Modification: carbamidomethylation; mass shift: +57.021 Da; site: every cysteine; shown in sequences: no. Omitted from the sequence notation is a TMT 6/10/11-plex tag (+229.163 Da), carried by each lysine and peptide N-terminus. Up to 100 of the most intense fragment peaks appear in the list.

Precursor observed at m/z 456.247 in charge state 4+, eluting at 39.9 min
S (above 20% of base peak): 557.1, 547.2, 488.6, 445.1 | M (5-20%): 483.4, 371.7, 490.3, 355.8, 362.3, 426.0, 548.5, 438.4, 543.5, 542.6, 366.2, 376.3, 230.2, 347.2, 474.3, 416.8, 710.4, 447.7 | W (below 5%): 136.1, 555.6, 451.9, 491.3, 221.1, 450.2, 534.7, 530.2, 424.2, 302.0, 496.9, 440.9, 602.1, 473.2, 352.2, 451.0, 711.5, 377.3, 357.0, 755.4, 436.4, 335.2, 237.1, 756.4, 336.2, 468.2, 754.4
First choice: SREEPFHYGNK
Confidence in the match: 99%
Competing matches: none found
Monoisotopic mass: 1820.9575 Da
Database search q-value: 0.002
Precursor neutral mass: 1820.959 Da
Ions assigned: 136.1 [Imm-Y], 355.8 [y_4 2+], 366.2 [b_4 2+], 371.7 [b_7 3+], 376.3 [y_1], 377.3 [y_1 isotope], 426.0 [b_8 3+], 451.9 [p-H2O 4+], 488.6 [b_6 2+], 490.3 [y_2], 491.3 [y_2 isotope], 547.2 [y_3], 557.1 [b_7 2+], 710.4 [y_4], 711.5 [y_4 isotope]

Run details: The study's record names Homo sapiens and Mus musculus. The study asks how loss or mutation of the proteasome shuttle UBQLN2, linked to familial ALS/FTD, changes the proteome of mouse neural tissue. This dataset is one TMT10-plex of hippocampus from Ubqln2 knockout and wild-type littermate male mice. It was split into 12 high-pH reversed-phase fractions, each analysed by SPS-MS3. Sample conditions: material: hippocampus; tmt channels: Ubqln2 knockout and wild type littermates mixed; method: TMT10-plex SPS-MS3, Orbitrap Fusion; fraction: 3. The protease here was trypsin. Fragmentation method: CID. Fragment tolerance: 0.5 m/z.